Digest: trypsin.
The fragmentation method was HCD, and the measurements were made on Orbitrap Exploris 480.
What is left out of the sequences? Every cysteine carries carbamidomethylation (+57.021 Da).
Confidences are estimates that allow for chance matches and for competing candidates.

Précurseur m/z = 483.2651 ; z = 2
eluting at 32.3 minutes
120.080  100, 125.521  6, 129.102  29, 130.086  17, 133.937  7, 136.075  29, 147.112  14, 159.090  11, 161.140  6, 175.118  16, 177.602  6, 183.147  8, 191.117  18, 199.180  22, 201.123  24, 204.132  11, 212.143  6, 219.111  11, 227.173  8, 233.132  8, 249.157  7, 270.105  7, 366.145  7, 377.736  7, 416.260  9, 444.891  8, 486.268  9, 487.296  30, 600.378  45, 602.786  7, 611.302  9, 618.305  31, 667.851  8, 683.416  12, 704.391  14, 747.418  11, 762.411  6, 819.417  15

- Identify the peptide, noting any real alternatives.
  FAM[+15.9949]LAIQR
Chance of being right: 0.99

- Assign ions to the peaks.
  y1+ (175.118) | y3+ (416.260) | y4+ (487.296) | y5+ (600.378) | y6+ (747.418) | b2+ (219.111) | b3+ (366.145) | y6-CH4SO+ (683.416) | b5-CH4SO+ (486.268) | a2+ (191.117) | imm(F) (120.080)

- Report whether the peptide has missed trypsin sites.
  Missed sites: 0.

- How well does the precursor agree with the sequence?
  The theoretical value, m/z 483.2655, yields a relative error of -0.8 ppm.

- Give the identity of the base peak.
  The peak at m/z 120.080 is the ion imm(F), which here means the immonium ion of phenylalanine.